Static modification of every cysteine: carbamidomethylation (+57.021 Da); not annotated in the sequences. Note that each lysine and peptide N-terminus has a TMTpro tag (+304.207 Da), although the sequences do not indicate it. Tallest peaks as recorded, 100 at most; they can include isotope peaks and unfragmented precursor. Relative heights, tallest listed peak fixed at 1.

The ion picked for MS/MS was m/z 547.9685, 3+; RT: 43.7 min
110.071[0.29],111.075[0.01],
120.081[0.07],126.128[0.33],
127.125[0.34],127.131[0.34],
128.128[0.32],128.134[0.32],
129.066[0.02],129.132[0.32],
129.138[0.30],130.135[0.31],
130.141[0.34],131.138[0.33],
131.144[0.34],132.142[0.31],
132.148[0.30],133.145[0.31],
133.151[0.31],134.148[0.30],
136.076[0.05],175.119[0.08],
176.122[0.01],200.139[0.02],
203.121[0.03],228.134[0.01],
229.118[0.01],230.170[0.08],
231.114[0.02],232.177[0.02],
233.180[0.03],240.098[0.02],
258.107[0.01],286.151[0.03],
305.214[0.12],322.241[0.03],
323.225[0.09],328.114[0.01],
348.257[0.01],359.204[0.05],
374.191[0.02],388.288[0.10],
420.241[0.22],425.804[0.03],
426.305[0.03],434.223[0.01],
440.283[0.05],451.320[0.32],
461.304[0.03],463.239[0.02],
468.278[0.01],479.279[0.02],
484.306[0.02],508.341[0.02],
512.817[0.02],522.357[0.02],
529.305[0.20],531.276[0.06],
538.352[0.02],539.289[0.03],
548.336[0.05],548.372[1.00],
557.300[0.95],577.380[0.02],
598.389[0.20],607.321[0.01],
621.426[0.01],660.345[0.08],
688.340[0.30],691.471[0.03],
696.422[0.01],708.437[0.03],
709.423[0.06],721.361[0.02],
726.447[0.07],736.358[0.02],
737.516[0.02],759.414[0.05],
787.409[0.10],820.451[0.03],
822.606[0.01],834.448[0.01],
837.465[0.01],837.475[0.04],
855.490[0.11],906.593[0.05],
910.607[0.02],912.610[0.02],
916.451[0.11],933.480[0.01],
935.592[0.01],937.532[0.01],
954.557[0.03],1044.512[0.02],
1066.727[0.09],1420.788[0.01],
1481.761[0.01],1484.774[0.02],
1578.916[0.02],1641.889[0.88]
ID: DHMVEQFK (very strong, 99%)
Precursor error: -0.3 ppm
Intensity explained: 79%
Backbone bonds with an ion: 7 of 7
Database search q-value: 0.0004
Source protein: Interferon regulatory factor 5 (Irf5, A0A0G2JUR2)
Location: 493-500
Protein's organism: Rattus norvegicus
Precursor neutral mass: 1640.884 Da
Order taken from the database: none
Identified fragments: 451.320: y1 | 598.389: y2 | 726.447: y3 | 855.490: y4 | 954.557: y5 | 420.241: b1 | 557.300: b2 | 688.340: b3 | 787.409: b4 | 916.451: b5 | 1044.512: b6 | 708.437: y3-18 | 709.423: y3-17 | 837.475: y4-18 | 937.532: y5-17 | 539.289: b2-18 | 529.305: a2 | 660.345: a3 | 759.414: a4 | 1641.889: p | 229.118: internal VE | 240.098: internal EQ-18 | 258.107: internal EQ | 110.071: immonium H | 120.081: immonium F | 305.214: intact tag | 126.128: reporter ion | 127.125: reporter ion | 127.131: reporter ion | 128.128: reporter ion | 128.134: reporter ion | 129.132: reporter ion | 129.138: reporter ion | 130.135: reporter ion | 130.141: reporter ion | 131.138: reporter ion | 131.144: reporter ion | 132.142: reporter ion | 132.148: reporter ion | 133.145: reporter ion | 133.151: reporter ion | 134.148: reporter ion | 111.075: immonium H isotope

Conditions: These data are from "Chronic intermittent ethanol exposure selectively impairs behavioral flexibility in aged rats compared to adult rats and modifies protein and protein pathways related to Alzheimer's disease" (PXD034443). Sample species: Rattus norvegicus. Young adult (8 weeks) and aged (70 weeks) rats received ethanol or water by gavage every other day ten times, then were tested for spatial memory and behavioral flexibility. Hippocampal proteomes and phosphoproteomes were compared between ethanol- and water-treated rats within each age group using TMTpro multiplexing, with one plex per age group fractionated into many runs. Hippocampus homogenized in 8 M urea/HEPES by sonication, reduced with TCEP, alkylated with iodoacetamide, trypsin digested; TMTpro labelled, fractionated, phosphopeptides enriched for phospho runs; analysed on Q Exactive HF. The sample: material: hippocampus; time: young adult (8 weeks old at start); tmt mix: ethanol gavage and water gavage rats; fraction: 23. The protease used was trypsin. The measurements were made on Q Exactive HF.